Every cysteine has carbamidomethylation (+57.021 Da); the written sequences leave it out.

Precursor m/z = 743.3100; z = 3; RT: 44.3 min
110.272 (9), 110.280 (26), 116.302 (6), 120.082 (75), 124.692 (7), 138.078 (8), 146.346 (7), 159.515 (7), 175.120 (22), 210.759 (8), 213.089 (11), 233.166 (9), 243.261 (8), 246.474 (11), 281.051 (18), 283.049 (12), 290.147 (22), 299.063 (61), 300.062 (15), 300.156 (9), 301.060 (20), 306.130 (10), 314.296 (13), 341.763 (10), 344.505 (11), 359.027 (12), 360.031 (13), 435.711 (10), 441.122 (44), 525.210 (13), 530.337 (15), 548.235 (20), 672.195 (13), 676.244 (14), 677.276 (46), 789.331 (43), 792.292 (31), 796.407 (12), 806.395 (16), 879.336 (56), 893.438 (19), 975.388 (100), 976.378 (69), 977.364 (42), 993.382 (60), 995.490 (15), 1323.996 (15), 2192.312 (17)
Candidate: KDDDDSIADFLNSDEEEDR
Est. probability: 99%
Alternatives: none found
Source protein: Zinc finger HIT domain-containing protein 3 (ZNHIT3, Q15649) | Residues: 68-86 | Organism: Homo sapiens | Precursor neutral mass: 2226.908 Da | Residues whose order the peaks leave open: K1-S6, A8-D9, F10-L11, S13-D14
Ion assignments: 975.388 -> b9, 120.082 -> Imm-F, 993.382 -> y8, 879.336 -> y7, 677.276 -> y5, 789.331 -> b7, 290.147 -> y2, 175.120 -> y1, 548.235 -> y4, 676.244 -> b6, 300.156 -> internal-IAD

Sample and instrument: Organism: Homo sapiens. Which fragmentation method? HCD.